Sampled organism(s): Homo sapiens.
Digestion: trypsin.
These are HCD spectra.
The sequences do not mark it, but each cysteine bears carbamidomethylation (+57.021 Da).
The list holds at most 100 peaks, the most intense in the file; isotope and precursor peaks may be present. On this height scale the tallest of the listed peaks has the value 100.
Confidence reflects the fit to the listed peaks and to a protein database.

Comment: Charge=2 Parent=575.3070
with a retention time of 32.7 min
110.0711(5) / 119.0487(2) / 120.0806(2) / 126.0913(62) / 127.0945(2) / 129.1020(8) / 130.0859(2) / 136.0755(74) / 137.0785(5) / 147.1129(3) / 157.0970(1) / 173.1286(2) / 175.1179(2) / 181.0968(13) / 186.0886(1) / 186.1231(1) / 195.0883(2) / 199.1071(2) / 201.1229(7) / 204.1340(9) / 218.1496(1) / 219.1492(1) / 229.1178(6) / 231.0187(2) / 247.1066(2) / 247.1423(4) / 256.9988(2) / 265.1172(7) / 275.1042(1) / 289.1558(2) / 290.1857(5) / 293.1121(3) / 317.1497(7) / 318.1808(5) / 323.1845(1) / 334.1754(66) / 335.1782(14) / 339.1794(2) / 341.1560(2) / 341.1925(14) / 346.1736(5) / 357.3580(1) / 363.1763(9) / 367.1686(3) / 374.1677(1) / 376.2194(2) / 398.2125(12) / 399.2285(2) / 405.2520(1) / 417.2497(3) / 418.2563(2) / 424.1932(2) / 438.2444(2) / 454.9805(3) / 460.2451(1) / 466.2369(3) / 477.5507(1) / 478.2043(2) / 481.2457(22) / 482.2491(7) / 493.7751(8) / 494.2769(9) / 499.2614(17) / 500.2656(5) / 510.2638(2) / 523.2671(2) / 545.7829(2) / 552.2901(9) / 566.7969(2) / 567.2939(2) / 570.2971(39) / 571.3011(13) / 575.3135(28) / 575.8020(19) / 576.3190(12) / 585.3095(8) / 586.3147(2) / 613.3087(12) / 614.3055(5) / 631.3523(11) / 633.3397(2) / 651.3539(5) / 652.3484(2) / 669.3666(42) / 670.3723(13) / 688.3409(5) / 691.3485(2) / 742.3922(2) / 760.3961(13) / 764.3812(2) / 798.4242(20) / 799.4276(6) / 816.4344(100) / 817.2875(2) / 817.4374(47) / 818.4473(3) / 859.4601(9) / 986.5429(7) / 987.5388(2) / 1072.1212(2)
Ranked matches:
1. YK[+42.0106]FVATGHGK | 60%
2. [+42.0106]-YKFVATGHGK | 35%
Source protein: Lymphocyte-specific protein 1 (LSP1, P33241)
Measured neutral mass: 1148.599 Da
Interpreted peaks under the best match: 816.4344 is y8, 136.0755 is imm. Y, 334.1754 is b2, 126.0913 is imm. K(ac)-NH3, 817.4374 is y8 13C, 669.3666 is y7, 570.2971 is y6, 481.2457 is b3, 798.4242 is y8-H2O, 499.2614 is y5, 335.1782 is b2 13C, 341.1925 is y3, 571.3011 is y6 13C, 670.3723 is y7 13C, 398.2125 is y4, 552.2901 is y6-H2O, 204.1340 is y2, 494.2769 is y9++ 13C, 129.1020 is y1-H2O, 493.7751 is y9++, 317.1497 is b2-NH3, 986.5429 is y9, 482.2491 is b3 13C, 799.4276 is y8-H2O 13C, 500.2656 is y5 13C, 137.0785 is imm. Y 13C, 290.1857 is int K[+42.0106]F-CO, 651.3539 is b5, 318.1808 is int K[+42.0106]F, 110.0711 is imm. H, 247.1423 is int FV, 367.1686 is int ATGH, 417.2497 is int K[+42.0106]FV, 818.4473 is y8 13C2, 147.1129 is y1, 566.7969 is prec-NH3++, 195.0883 is int GH, 127.0945 is imm. K(ac)-NH3 13C, 120.0806 is imm. F, 987.5388 is y9 13C, 633.3397 is b5-H2O, 652.3484 is y7-NH3, 130.0859 is y1-NH3, 567.2939 is prec-NH3++ 13C, 219.1492 is int FV-CO, 186.1231 is y2-H2O, 323.1845 is y3-H2O